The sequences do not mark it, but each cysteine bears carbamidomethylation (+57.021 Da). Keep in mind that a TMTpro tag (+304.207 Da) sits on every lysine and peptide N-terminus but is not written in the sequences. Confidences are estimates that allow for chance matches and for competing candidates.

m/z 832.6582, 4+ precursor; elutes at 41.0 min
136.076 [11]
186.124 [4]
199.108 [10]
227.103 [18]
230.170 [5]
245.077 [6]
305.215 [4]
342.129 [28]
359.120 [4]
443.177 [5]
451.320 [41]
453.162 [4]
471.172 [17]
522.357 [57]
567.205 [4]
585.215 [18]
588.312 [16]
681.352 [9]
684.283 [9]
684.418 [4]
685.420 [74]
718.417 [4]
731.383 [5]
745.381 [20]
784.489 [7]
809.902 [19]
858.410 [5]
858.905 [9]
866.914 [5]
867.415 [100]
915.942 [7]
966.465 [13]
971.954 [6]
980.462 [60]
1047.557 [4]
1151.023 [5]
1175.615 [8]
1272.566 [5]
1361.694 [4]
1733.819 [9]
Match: QREPTMQWQEDPEPEDENVYAK (prob. 0.99)
Modifications: only the fixed ones; Chemical formula: C132[13C]14H221N33[15N]4O49S; Theoretical neutral mass: 3326.6011 Da; Error: +0.8 ppm; Explained intensity: 93%; Bonds covered: 14 of 21; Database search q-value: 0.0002; Protein: NADH dehydrogenase [ubiquinone] 1 beta subcomplex subunit 11, mitochondrial (Ndufb11, O09111); Organism: Mus musculus; Precursor neutral mass: 3326.604 Da
Assigned peaks: 867.415 = b11++, 685.420 = y3+, 980.462 = b13++, 522.357 = y2+, 451.320 = y1+, 342.129 = internal EDP, 745.381 = b9++, 809.902 = b10++, 585.215 = internal PEDEN, 227.103 = internal EP, 471.172 = internal EDPE, 588.312 = b7++, 136.076 = imm(Y), 199.108 = internal PT, 681.352 = b8++, 684.283 = internal PEDENV, 1733.819 = b11+, 858.905 = b11-NH3++, 1175.615 = b7+, 915.942 = b12++, 784.489 = y4+, 971.954 = b13-NH3++, 245.077 = internal ED, 858.410 = b11-H2O++, 1272.566 = b18++, 1151.023 = b16++, 1361.694 = b8+, 718.417 = b3+, 305.215 = cleaved tag, 1047.557 = b6+, 359.120 = internal DEN

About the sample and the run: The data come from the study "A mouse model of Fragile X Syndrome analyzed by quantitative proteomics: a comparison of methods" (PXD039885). Sample species: Mus musculus. The sample: material: cerebellum; tmt mix: wild type and Fmr1 knockout. Digestion was done with trypsin. Spectra were acquired by HCD fragmentation; the instrument was Orbitrap Eclipse.